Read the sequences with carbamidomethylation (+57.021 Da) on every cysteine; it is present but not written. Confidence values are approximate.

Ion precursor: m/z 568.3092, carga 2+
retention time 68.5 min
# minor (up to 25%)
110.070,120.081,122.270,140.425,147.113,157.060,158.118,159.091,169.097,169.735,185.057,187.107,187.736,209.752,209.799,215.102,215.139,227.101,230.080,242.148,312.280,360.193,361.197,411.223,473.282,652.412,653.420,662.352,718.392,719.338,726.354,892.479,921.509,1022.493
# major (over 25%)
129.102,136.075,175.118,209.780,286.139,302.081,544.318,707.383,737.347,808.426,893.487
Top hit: VDITYAINAR, 99%
Observed mass: 1134.604 Da
Marked peaks: 175.118 = y1; 360.193 = y3; 473.282 = y4; 544.318 = y5; 707.383 = y6; 808.426 = y7; 921.509 = y8; 215.102 = b2; 411.223 = b4-H2O; 187.107 = a2; 136.075 = immonium Y

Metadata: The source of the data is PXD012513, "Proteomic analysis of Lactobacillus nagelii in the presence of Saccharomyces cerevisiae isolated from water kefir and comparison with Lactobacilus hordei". Sample conditions: organism: Liquorilactobacillus hordei; strain: TMW 1.1822; material: whole culture cells; treatment: none (single culture); time: 10 hour; medium: water kefir medium. Peptides were generated by digestion with trypsin. Instrument used: Q Exactive HF. Fragmentation used: HCD.